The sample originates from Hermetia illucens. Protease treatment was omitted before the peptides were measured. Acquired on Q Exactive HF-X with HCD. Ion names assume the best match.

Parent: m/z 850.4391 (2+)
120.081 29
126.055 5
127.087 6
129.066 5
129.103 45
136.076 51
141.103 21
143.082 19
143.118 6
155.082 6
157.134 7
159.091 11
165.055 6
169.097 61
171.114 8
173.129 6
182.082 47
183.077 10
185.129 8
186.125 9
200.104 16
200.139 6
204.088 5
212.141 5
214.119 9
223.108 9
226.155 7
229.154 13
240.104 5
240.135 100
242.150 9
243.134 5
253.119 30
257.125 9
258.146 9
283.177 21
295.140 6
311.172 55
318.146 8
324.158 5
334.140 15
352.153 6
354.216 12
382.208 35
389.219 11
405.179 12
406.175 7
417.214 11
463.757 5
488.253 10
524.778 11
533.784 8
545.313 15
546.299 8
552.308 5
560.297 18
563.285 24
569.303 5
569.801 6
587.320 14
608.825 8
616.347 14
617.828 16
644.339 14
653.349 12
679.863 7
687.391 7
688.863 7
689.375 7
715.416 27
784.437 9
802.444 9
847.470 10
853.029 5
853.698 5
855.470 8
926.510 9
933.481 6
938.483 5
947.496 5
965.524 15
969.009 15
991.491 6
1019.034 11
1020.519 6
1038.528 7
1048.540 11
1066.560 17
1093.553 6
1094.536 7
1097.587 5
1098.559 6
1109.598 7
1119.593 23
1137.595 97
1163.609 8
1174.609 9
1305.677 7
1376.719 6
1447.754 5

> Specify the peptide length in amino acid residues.
Its length is 17 residues.

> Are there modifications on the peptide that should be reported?
None to report.

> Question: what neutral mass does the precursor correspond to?
A neutral mass of 1698.864 Da follows from (m/z − 1.00728) × 2.

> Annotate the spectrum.
y1 = 182.08 | y2 = 253.12 | y3 = 324.16 | y6 = 563.29 | b2 = 226.16 | b3 = 389.22 | b5 = 545.31 | b6 = 616.35 | b7 = 715.42 | b8 = 802.44 | b9 = 965.52 | b10 = 1066.56 | b10 2+ = 533.78 | b11 = 1137.60 | b11 2+ = 569.30 | b12 2+ = 617.83 | b13 = 1305.68 | b13 2+ = 653.35 | b14 = 1376.72 | b14 2+ = 688.86 | b15 = 1447.75 | b8-H2O = 784.44 | b9-H2O = 947.50 | b10-H2O = 1048.54 | b10-H2O 2+ = 524.78 | b11-H2O = 1119.59 | b11-H2O 2+ = 560.30 | b12-H2O 2+ = 608.83 | b13-H2O 2+ = 644.34 | b14-H2O 2+ = 679.86 | a11 = 1109.60 | int. AAA = 214.12 | int. APA = 240.14 | int. AVS = 258.15 | int. APAA = 311.17 | int. PYG = 318.15 | int. SYT-H2O = 334.14 | int. SYT = 352.15 | int. PAAAA = 382.21 | int. PYGV = 417.21 | int. PYGVA = 488.25 | int. PYGVAV = 587.32 | imm(Y) = 136.08 | b11 2+ isotope = 569.80

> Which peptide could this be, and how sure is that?
1) KPYGVAVSYTAPAAAAY (99%)